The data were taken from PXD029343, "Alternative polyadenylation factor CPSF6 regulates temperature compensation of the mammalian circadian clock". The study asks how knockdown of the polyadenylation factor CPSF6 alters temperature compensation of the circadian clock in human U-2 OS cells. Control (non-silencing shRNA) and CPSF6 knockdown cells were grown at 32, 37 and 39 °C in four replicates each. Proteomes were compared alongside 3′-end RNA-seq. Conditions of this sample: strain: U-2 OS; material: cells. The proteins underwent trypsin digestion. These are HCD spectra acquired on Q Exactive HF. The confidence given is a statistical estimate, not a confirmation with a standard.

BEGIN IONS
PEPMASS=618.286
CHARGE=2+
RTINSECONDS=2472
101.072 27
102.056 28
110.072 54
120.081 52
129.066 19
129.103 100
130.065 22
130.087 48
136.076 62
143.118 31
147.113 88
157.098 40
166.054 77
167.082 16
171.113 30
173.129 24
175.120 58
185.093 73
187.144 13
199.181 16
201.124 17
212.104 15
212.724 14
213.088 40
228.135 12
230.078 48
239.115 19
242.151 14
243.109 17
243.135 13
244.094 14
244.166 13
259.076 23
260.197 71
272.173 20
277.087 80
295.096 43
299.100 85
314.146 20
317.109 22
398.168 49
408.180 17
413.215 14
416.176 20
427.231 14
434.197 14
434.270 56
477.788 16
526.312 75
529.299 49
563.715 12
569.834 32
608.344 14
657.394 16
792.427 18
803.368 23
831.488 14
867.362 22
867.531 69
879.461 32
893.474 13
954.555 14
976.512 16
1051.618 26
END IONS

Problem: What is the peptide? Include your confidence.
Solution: NDSVVAGGGAIEM[+15.9949]
Match probability: 99%

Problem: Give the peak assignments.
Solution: 102.056 [E immonium], 166.054 [y1+], 228.135 [int VAG], 230.078 [b2+], 242.151 [int GAI], 243.109 [int AGGG], 277.087 [y2-H2O+], 295.096 [y2+], 299.100 [b3-H2O+], 317.109 [b3+], 398.168 [b4-H2O+], 408.180 [y3+], 416.176 [b4+]

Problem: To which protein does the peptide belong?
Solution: T-complex protein 1 subunit eta (CCT7, Q99832), residues 402 to 414.

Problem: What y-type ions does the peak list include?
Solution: y1, y2 and y3.

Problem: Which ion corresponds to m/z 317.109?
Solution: The signal at m/z 317.109 is annotated b3+: the first 3 residues (NDS), charge 1+.